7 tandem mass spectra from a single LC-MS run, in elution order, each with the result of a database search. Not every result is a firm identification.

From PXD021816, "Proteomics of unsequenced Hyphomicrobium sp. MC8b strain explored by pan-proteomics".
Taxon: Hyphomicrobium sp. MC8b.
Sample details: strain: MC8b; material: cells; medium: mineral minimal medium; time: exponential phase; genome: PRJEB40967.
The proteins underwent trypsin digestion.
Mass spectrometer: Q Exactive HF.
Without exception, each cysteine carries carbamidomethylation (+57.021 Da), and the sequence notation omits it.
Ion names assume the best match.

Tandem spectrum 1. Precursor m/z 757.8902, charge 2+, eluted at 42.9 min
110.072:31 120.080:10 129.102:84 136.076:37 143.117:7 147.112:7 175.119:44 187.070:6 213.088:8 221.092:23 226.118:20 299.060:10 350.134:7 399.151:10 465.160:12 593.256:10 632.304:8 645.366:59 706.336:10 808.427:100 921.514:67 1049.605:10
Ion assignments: 175.119 is y1 +R, 645.366 is y7, 808.427 is y8 +Y, 921.514 is y9 +L, 1049.605 is y10 +K, 221.092 is b2 +YG, 350.134 is b3 +E, 465.160 is b4 +D, 593.256 is b5 +K, 706.336 is b6 +L, 187.070 is internal GE, 136.076 is Y immonium
ID: YGEDKLYGGGLSVR picked at isotope +1 (0.99)
Neutral mass: 1513.766 Da (M+1 peak)

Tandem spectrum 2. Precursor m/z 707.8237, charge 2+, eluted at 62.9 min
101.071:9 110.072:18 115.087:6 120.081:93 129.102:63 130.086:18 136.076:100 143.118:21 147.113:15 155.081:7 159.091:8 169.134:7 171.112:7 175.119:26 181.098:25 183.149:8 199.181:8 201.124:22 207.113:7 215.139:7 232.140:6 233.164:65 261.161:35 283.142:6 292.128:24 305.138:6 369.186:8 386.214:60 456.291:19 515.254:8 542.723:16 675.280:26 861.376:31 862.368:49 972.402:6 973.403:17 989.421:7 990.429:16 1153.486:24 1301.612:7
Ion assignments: 175.119 is y1 +R, 232.140 is y2 +G, 386.214 is y4 +PG, 515.254 is y5 +E, 675.280 is y6 +C, 861.376 is y7 +W, 990.429 is y8 +E, 1153.486 is y9 +Y, 261.161 is b2 +LF, 369.186 is y4-NH3, 972.402 is y8-H2O, 233.164 is a2, 155.081 is internal PG, 120.081 is F immonium, 136.076 is Y immonium, 159.091 is W immonium, 973.403 is y8-H2O isotope
ID: LFYEWCEPGGR picked at isotope +1 (0.90)
Neutral mass: 1413.633 Da (M+1 peak)

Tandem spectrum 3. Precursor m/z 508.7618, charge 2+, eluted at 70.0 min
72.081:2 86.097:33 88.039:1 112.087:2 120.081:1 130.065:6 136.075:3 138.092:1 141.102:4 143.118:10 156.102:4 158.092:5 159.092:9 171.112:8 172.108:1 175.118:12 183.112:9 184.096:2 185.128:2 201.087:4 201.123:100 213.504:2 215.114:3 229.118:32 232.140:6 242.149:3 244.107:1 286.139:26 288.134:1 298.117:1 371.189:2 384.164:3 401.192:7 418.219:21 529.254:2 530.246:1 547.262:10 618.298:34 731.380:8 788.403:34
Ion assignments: no ion series assigned
ID: none found
Neutral mass: 1015.509 Da

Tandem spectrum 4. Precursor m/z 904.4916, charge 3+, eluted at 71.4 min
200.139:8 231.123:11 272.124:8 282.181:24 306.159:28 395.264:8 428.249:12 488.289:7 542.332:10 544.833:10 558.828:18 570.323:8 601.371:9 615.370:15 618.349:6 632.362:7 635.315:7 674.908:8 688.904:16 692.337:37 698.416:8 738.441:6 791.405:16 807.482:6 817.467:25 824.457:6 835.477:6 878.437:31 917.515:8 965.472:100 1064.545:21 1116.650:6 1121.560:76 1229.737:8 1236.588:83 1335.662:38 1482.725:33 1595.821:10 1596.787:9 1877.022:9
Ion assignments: no ion series assigned
ID: unknown
Neutral mass: 2710.453 Da

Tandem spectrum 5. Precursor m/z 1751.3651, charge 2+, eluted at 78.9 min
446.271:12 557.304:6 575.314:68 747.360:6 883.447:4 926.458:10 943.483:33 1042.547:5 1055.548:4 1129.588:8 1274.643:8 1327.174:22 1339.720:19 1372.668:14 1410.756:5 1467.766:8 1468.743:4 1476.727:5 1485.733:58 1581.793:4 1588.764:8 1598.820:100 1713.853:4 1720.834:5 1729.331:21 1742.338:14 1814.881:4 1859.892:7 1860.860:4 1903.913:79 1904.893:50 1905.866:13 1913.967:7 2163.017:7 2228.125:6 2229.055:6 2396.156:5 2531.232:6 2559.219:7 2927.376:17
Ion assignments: 446.271 is y4, 575.314 is y5 +E, 747.360 is y7 +GD, 943.483 is y9 +PV, 1042.547 is y10 +V, 1129.588 is y11 +S, 1339.720 is y13 +PI, 1814.881 is y18, 1913.967 is y19 +V, 1327.174 is y26^2+, 1485.733 is y29^2+ +STE, 1274.643 is b12, 1588.764 is b15 +GQE, 2559.219 is b25, 2927.376 is b29, 557.304 is y5-H2O, 926.458 is y9-NH3, 1476.727 is y29-H2O^2+, 2531.232 is a25, 1742.338 is precursor-H2O^2+
ID: TIAMDSTEGLVRGQEVSDT[Formyl]GSPISVPVGDETLGR (0.15); TIAMDSTEGLVRGQEVSDTGS[Formyl]PISVPVGDETLGR (0.10); TIAMDSTEGLVRGQEVS[Formyl]DTGSPISVPVGDETLGR (0.10); none of these (0.65)
The site of the modification is ambiguous.
Neutral mass: 3500.716 Da

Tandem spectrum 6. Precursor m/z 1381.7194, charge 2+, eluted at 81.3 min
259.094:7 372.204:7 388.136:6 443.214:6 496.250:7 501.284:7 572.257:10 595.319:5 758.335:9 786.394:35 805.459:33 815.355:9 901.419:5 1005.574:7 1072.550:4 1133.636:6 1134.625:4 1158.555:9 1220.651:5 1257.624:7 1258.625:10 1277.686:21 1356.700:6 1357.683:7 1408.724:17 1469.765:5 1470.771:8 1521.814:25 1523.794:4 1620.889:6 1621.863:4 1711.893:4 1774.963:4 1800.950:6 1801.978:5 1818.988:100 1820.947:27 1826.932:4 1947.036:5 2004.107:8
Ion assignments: 1818.988 is y18, 1947.036 is y19 +K, 2004.107 is y20 +G, 443.214 is b4, 572.257 is b5 +E, 758.335 is b6 +W, 815.355 is b7 +G, 1800.950 is y18-H2O, 1801.978 is y18-NH3, 372.204 is internal WGK, 388.136 is internal EEE
ID: ALEEEWGKPAVLM[Oxidation]GSGASIPIVTSFR picked at isotope +1 (0.55); none of these (0.45)
Neutral mass: 2761.424 Da (M+1 peak)

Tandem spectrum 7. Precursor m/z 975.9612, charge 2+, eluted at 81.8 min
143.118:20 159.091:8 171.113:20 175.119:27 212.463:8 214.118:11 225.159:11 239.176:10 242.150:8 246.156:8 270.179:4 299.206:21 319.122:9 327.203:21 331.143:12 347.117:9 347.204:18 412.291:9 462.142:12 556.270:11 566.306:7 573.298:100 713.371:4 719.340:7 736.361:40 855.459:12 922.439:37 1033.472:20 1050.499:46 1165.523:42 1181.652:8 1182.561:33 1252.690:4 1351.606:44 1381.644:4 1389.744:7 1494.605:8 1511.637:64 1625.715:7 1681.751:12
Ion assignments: 175.119 is y1 +R, 246.156 is y2 +A, 573.298 is y5 +PE[Methyl]S, 736.361 is y6 +Y, 922.439 is y7 +W, 1050.499 is y8 +Q, 1165.523 is y9 +D, 1351.606 is y10 +W, 1511.637 is y11 +C, 1681.751 is y13 +GI, 171.113 is b2 +IG, 270.179 is b3 +V, 327.203 is b4 +G, 556.270 is y5-NH3, 719.340 is y6-NH3, 1033.472 is y8-NH3, 1494.605 is y11-NH3, 143.118 is a2, 299.206 is a4, 214.118 is internal GVG, 319.122 is internal CW-CO, 331.143 is internal GIC, 347.117 is internal CW, 462.142 is internal CWD, 159.091 is W immonium
ID: IGVGICWDQWYPE[Methyl]SAR (0.55); none of these (0.45)
Neutral mass: 1949.908 Da